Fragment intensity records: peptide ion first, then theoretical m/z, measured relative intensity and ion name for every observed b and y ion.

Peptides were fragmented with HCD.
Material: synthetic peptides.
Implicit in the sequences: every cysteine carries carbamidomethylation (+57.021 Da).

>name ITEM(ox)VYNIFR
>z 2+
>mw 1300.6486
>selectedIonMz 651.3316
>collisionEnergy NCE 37
ProductMz	height %	annotation
175.119	29	y1
215.139	16	b2
322.187	27	y2
344.182	6	b3
435.271	16	y3
479.744	1	y7^2
491.217	5	b4
549.314	45	y4
712.378	100	y5
811.446	66	y6
958.482	15	y7
1087.524	8	y8
1188.572	5	y9

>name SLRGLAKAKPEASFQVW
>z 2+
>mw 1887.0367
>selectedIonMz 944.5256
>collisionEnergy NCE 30
ProductMz	height %	annotation
205.097	5	y1
304.166	4	y2
357.224	4	b3
432.224	2	y3
527.330	3	b5
576.348	3	b11^2
598.367	6	b6
611.867	7	b12^2
655.383	7	b13^2
726.462	9	b7
728.917	18	b14^2
792.946	75	b15^2
797.499	9	b8
842.481	100	b16^2
925.594	42	b9
963.457	11	y8
1091.552	3	y9
1151.690	4	b11
1162.589	2	y10
1222.727	4	b12
1290.684	2	y11
1309.759	2	b13

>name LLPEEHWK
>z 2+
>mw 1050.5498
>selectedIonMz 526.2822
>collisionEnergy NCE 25
ProductMz	height %	annotation
227.175	14	b2
333.192	1	y2
413.198	100	y6^2
469.740	3	y7^2
470.251	2	y3
599.294	2	y4
728.336	1	y5
825.389	44	y6

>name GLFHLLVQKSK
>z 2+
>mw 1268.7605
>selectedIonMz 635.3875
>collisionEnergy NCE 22
ProductMz	height %	annotation
147.113	16	y1
171.113	5	b2
234.145	51	y2
318.181	5	b3
362.240	23	y3
455.240	45	b4
476.801	79	y8^2
490.298	30	y4
550.335	100	y9^2
562.335	45	b10^2
568.324	68	b5
589.367	33	y5
681.408	38	b6
702.451	74	y6
780.477	35	b7
815.535	62	y7
908.535	36	b8
952.594	27	y8
1036.630	33	b9
1099.662	6	y9

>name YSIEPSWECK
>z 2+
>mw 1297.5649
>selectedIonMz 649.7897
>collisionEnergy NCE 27
ProductMz	height %	annotation
147.113	2	y1
251.103	22	b2
307.143	8	y2
364.187	6	b3
403.679	15	y6^2
436.186	5	y3
493.229	11	b4
524.742	2	y8^2
622.265	4	y4
709.297	4	y5
806.350	100	y6
935.393	24	y7
1048.477	16	y8
1135.509	11	y9

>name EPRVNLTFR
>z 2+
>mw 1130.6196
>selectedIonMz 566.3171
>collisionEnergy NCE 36
ProductMz	height %	annotation
175.119	13	y1
322.187	2	y2
423.235	3	y3
453.269	2	y7^2
501.796	100	y8^2
536.319	3	y4
596.315	1	b5
650.362	8	y5
709.399	1	b6
749.430	9	y6
810.447	2	b7